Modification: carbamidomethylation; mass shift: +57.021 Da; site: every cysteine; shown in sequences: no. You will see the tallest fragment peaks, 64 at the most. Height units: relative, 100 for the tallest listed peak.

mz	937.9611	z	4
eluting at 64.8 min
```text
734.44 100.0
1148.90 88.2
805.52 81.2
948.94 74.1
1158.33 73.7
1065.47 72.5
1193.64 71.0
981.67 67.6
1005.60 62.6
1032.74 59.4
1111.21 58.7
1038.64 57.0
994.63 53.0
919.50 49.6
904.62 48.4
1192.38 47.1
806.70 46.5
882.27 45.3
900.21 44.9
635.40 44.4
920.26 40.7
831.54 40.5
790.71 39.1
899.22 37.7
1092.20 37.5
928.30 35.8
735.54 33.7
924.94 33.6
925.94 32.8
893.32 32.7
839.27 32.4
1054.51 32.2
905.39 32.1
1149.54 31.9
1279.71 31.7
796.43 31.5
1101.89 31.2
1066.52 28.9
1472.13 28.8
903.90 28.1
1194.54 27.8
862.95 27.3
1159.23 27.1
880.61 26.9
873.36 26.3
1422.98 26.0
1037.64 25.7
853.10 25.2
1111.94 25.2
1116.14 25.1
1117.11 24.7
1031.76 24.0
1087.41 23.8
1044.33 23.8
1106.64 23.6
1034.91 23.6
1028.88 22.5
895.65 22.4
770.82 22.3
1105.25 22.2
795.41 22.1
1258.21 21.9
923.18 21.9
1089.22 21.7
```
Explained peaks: 635.40 (y5) | 734.44 (y6 +V) | 805.52 (y7 +A) | 904.62 (y8 +V) | 1032.74 (y10 +GA) | 1101.89 (b21^2) | 1158.33 (b22^2 +I) | 1193.64 (b23^2 +A) | 796.43 (b23^3) | 1472.13 (b29^2) | 1005.60 (b30^3 +A) | 1087.41 (b32^3 +VM(ox)) | 1111.21 (b33^3 +A) | 735.54 (y6 13C) | 806.70 (y7 13C)
Candidate peptides:
#1 GMAEMQKGGVIMDVINAEQAKIAEEAGAVAVM(ox)ALER at M+2 (prob. 0.35)
#2 GMAEMQKGGVIMDVIN(deam)AEQAKIAEEAGAVAVM(ox)ALER at M+1 (prob. 0.30)
#3 GMAEMQKGGVIMDVINAEQ(deam)AKIAEEAGAVAVM(ox)ALER at M+1 (prob. 0.20)
#4 none of these (prob. 0.15)
The extra dalton could be deamidation or an isotope peak.
Protein: Pyridoxal 5'-phosphate synthase subunit PdxS (pdxS, P37527)

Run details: Sample: Bacillus subtilis subsp. subtilis str. 168. Recorded for this sample: strain: 168 trp+; material: cells (intracellular proteins); extract: Arg-C digest; method: LTQ Orbitrap Elite, CID. Precursor fragmentation: CID. Expect fragment mass errors of up to 0.5 m/z.